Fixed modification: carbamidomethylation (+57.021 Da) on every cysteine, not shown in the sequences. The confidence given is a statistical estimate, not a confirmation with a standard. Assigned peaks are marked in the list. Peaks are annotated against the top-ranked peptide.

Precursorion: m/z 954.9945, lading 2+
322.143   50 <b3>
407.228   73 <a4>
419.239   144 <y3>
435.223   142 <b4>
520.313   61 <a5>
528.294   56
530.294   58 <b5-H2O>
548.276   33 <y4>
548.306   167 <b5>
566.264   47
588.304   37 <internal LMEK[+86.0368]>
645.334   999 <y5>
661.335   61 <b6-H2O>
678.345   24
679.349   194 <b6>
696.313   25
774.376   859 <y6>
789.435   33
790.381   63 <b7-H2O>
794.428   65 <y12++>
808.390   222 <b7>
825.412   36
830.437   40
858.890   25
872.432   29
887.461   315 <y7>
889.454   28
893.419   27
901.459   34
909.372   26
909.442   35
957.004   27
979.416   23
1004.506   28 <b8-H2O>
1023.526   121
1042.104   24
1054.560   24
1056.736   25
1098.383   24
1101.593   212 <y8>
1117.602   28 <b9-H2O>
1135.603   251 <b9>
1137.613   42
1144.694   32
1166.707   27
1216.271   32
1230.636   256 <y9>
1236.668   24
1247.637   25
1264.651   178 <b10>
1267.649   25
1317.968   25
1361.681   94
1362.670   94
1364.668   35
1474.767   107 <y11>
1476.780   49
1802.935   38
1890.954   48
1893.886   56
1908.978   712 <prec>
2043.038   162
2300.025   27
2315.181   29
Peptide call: ASYILMEK[+86.0368]IEPEPFR
Probability: 90%
Other candidates: none in contention
Molecular formula: C88H137N19O26S
Monoisotopic mass: 1907.9703 Da
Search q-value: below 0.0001
Precursor neutral mass: 1907.974 Da
Residues whose order the peaks leave open: A1-Y3, P13-R15

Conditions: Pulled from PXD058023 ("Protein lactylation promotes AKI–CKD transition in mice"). Sample: Mus musculus. Sample conditions: material: kidney. The proteins were cleaved with trypsin. Instrument used: timsTOF Pro. The peak lists were processed by MaxQuant, which moves fragments of known charge to their 1+ m/z.